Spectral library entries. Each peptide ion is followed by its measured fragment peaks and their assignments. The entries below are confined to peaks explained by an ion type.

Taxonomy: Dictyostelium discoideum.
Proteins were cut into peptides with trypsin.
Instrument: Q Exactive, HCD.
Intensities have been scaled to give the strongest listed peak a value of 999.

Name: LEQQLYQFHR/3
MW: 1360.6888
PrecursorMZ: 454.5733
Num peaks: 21
101.072 514 imm(Q)
102.056 229 imm(E)
110.072 262 imm(H)
120.081 435 imm(F)
136.076 999 imm(Y)
175.120 703 y1+
215.140 624 a2+
243.135 218 b2+
257.124 85 int QQ
285.648 60 y4-NH3++
312.178 236 y2+
353.182 191 b3-H2O+
459.251 382 y3+
487.753 74 y7-NH3++
499.251 57 b4+
551.782 230 y8-NH3++
570.281 217 y4-NH3+
587.306 479 y4+
750.370 498 y5+
863.448 227 y6+
991.512 83 y7+
Probability correct: 99%

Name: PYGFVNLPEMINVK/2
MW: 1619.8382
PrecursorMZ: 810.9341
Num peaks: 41
120.081 176 imm(F)
129.103 61 y1-H2O+
130.087 52 y1-NH3+
136.076 181 imm(Y)
147.113 151 y1+
186.125 56 int VN-CO
200.140 32 int NL-CO
214.119 48 int VN
221.093 31 int YG
227.103 202 int PE
228.135 118 int NL
233.129 943 a2+
246.183 116 y2+
261.124 390 b2+
318.146 556 b3+
343.198 114 y3-NH3+
358.145 279 int PEM
360.226 245 y3+
368.161 47 int YGF
437.221 615 a4+
465.215 310 b4+
471.229 161 int LPEM
473.309 143 y4+
536.290 138 a5+
564.283 158 b5+
585.272 230 int PEMIN
604.348 146 y5+
661.300 122 b6-NH3+
678.325 63 b6+
684.341 194 int PEMINV
763.413 48 a7+
791.412 165 b7+
813.425 57 y7-NH3+
830.446 999 y7+
943.532 161 y8+
1040.551 42 y9-NH3+
1057.573 290 y9+
1148.547 50 b10+
1156.640 187 y10+
1360.728 146 y12+
1361.736 167 y12+ isotope
Probability correct: 99%

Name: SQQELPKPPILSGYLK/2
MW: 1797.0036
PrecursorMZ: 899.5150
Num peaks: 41
129.103 219 y1-H2O+
130.086 38 y1-NH3+
136.076 144 imm(Y)
147.113 108 y1+
173.129 80 int LS-CO
201.124 74 int LS
216.099 255 b2+
226.156 253 int PK
230.114 27 int QE-CO
240.099 79 int QE-H2O
257.126 33 int QQ
258.109 264 int QE
260.197 101 y2+
308.198 67 int PPI
327.131 77 b3-NH3+
344.157 195 b3+
371.194 137 int QEL
421.282 72 int PPIL
455.190 27 b4-H2O+
456.174 68 b4-NH3+
473.201 505 b4+
480.284 72 y4+
494.301 69 y9++
508.313 25 int PPILS
558.288 89 a5+
567.316 128 y5+
568.274 35 b5-H2O+
569.261 59 b5-NH3+
586.289 123 b5+
646.435 39 int PKPPIL
680.400 93 y6+
783.459 65 y14-NH3++
791.967 27 y14++
891.005 36 p-NH3++
987.590 999 y9+
1115.691 74 y10+
1118.627 30 b10+
1194.726 34 y11-H2O+
1212.741 916 y11+
1325.820 127 y12+
1454.856 70 y13+
Probability correct: 99%